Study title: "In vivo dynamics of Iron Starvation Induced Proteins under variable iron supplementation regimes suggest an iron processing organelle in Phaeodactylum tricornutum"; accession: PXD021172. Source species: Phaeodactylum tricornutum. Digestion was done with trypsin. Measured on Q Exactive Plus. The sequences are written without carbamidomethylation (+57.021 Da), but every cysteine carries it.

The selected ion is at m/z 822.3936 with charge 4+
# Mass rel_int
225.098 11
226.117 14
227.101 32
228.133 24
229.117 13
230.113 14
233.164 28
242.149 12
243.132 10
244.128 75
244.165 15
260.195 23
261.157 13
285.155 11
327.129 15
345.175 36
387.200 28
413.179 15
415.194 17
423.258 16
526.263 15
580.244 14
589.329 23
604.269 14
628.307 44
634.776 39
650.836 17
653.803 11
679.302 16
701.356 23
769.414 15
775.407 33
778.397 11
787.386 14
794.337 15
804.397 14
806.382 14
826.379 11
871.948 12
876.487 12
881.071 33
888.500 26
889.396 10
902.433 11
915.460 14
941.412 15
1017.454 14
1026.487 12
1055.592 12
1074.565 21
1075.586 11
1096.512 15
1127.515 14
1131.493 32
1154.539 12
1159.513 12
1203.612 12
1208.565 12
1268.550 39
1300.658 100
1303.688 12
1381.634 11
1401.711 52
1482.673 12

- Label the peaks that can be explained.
  260.195 -> y2 | 423.258 -> y3 | 787.386 -> y6 | 902.433 -> y7 | 1017.454 -> y8 | 1131.493 -> y9 | 1268.550 -> y10 | 634.776 -> y10^2 | 1381.634 -> y11 | 1482.673 -> y12 | 881.071 -> y21^3 | 228.133 -> b2 | 285.155 -> b3 | 1096.512 -> b10 | 806.382 -> y13-18^2 | 415.194 -> b4-17 | 628.307 -> b6-18 | 604.269 -> b11-18^2 | 653.803 -> b12-18^2 | 679.302 -> internal PESHEV

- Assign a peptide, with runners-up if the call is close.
  * QVGFVDPESHEVFWFTIHNDDNSYYIK	90%